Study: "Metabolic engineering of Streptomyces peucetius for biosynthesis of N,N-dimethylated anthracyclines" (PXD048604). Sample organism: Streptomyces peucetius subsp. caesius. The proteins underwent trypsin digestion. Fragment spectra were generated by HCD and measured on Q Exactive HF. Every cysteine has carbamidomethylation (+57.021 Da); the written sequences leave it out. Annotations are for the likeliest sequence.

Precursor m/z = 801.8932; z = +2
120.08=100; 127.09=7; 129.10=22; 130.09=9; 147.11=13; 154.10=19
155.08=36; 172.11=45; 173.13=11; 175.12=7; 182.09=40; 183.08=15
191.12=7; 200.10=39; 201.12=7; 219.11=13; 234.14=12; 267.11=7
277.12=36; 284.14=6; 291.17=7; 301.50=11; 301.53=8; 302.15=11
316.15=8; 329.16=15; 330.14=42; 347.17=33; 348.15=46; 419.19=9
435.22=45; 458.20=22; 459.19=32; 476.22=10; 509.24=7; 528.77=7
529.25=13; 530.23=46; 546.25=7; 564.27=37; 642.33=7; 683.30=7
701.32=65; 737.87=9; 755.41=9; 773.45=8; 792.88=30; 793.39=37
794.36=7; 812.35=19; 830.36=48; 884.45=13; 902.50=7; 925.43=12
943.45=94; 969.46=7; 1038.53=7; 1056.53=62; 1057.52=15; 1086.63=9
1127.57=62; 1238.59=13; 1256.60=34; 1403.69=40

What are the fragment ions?
120.08 -> immonium F, 129.10 -> y1-18, 130.09 -> y1-17, 147.11 -> y1, 172.11 -> a2, 182.09 -> b2-18, 183.08 -> b2-17, 191.12 -> int AF-28, 200.10 -> b2, 219.11 -> int AF, 234.14 -> y2, 267.11 -> int EH, 277.12 -> int FE, 291.17 -> y3, 329.16 -> b3-18, 330.14 -> b3-17, 347.17 -> b3, 419.19 -> int AFEA, 435.22 -> y5, 458.20 -> b4-18, 459.19 -> b4-17, 476.22 -> b4, 509.24 -> int LEHE, 528.77 -> y10^2+, 529.25 -> b5-18, 530.23 -> b5-17, 546.25 -> y6-18, 564.27 -> y6, 642.33 -> b6-18, 701.32 -> y7, 737.87 -> y14^2+, 755.41 -> b7-18, 792.88 -> precursor-18^2+, 793.39 -> precursor-18^2+ M+1, 812.35 -> y8-18, 830.36 -> y8, 884.45 -> b8-18, 925.43 -> y9-18, 943.45 -> y9, 1038.53 -> y10-18, 1056.53 -> y10, 1127.57 -> y11, 1256.60 -> y12, 1403.69 -> y13

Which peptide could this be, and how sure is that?
1. QAFEALLEHESGGSK	high

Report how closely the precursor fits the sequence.
The calculated m/z is 801.8916, so the error is +2.1 ppm.

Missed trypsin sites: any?
The peptide contains none.